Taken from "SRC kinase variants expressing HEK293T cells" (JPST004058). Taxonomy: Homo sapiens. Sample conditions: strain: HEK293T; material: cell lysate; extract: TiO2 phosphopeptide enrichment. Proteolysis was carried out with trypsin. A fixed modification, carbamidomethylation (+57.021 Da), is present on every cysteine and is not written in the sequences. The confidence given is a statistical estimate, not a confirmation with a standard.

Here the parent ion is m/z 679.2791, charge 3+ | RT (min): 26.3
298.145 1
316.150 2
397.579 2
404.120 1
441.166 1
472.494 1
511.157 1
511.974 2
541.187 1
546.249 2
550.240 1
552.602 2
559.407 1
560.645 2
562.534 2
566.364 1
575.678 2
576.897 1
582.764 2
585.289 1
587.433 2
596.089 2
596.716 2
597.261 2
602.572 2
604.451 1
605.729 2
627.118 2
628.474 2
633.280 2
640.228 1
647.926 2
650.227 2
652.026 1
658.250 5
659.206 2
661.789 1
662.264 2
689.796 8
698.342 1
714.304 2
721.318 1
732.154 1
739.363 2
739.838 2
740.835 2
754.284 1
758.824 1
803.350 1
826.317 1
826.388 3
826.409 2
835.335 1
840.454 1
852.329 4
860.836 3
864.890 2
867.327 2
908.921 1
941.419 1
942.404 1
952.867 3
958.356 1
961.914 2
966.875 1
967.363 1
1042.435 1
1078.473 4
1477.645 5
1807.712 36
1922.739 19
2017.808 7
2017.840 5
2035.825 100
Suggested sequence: LDSY(ph)VNADHDLYCNTR (almost certain)
Modifications: phosphorylation on Y4; Formula: C82H123N24O33PS; Calculated monoisotopic mass: 2034.8143 Da; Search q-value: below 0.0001; Protein match: Gem-associated protein 8 (GEMIN8, Q9NWZ8); Residues: 168-183; Species: Homo sapiens; Order taken from the database: N6-A7, C13-R16
Annotated peaks:
316.150  b3
550.240  y4
596.716  b10-18^2
597.261  y9^2
605.729  b10^2
658.250  b5
662.264  b11^2
689.796  y11^2
754.284  b6-18
826.388  y6
852.329  y13-17^2
860.836  y13^2
941.419  y7
952.867  y15-18^2
958.356  b8
1078.473  y8
1477.645  y12
1807.712  y14
1922.739  y15
2035.825  parent